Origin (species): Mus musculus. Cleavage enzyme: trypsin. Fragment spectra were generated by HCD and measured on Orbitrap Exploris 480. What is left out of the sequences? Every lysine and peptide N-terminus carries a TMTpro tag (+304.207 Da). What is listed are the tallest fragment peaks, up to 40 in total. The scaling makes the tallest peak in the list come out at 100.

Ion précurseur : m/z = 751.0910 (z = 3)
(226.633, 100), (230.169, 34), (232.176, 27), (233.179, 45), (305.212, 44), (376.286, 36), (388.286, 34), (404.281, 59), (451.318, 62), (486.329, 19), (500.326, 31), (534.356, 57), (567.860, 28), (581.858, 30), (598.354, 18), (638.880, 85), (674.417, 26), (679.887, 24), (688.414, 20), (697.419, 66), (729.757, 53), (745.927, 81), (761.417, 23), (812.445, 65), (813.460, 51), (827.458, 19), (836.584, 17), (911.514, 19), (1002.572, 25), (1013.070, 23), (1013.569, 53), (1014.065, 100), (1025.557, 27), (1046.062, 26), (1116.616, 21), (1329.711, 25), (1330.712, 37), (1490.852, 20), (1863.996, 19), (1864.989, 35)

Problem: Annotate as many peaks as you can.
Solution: y1 451.32 | y2 598.35 | y3 761.42 | b1 404.28 | b2 836.58 | b3++ 500.33 | b4++ 581.86 | b5++ 638.88 | b6++ 688.41 | b7 1490.85 | b7++ 745.93 | b8++ 827.46 | y2-CH4SO 534.36 | y3-CH4SO 697.42 | y4-CH4SO 812.45 | y5-CH4SO 911.51 | y6-CH4SO 1025.56 | a1 376.29 | precursor-CH4SO+++ 729.76 | intact tag 305.21

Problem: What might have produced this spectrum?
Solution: VKYYNVDYM(ox)K
Match confidence: 99%

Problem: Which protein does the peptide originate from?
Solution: Myomesin-3 (Myom3, A2ABU4), residues 1244 to 1253.

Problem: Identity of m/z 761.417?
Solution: The ion y3 accounts for m/z 761.417: the last 3 residues (YMK), charge 1+.

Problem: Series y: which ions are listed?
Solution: y1, y2 and y3.